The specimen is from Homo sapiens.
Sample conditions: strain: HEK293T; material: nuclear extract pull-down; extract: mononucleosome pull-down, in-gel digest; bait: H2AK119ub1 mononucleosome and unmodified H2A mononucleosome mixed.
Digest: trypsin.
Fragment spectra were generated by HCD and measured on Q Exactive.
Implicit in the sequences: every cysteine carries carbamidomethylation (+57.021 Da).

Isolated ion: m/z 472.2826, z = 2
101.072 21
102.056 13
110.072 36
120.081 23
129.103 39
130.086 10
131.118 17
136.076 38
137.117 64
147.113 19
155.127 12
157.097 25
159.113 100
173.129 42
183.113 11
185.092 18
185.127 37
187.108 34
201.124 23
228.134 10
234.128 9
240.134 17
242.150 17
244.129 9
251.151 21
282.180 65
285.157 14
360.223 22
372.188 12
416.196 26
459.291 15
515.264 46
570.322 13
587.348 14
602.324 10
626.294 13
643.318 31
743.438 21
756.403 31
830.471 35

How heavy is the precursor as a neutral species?
Using (m/z − 1.00728) × 2, the mass is 942.551 Da.

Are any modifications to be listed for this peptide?
Nope.

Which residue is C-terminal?
Lysine, K.

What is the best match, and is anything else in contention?
- ISGVQVNVK (confident)

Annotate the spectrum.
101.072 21 imm. Q
102.056 13 none
110.072 36 none
120.081 23 none
129.103 39 y1-H2O
130.086 10 y1-NH3
131.118 17 none
136.076 38 none
137.117 64 none
147.113 19 y1
155.127 12 none
157.097 25 none
159.113 100 none
173.129 42 a2
183.113 11 b2-H2O
185.092 18 none
185.127 37 none
187.108 34 none
201.124 23 b2
228.134 10 none
234.128 9 none
240.134 17 b3-H2O
242.150 17 none
244.129 9 internal SGV
251.151 21 none
282.180 65 none
285.157 14 internal GVQ
360.223 22 y3
372.188 12 internal SGVQ
416.196 26 none
459.291 15 y4
515.264 46 none
570.322 13 y5-NH3
587.348 14 y5
602.324 10 none
626.294 13 none
643.318 31 none
743.438 21 y7
756.403 31 none
830.471 35 y8

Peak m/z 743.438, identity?
You are looking at y7 at m/z 743.438, which corresponds to the last 7 residues (GVQVNVK), charge 1+.

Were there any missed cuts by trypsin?
No missed sites.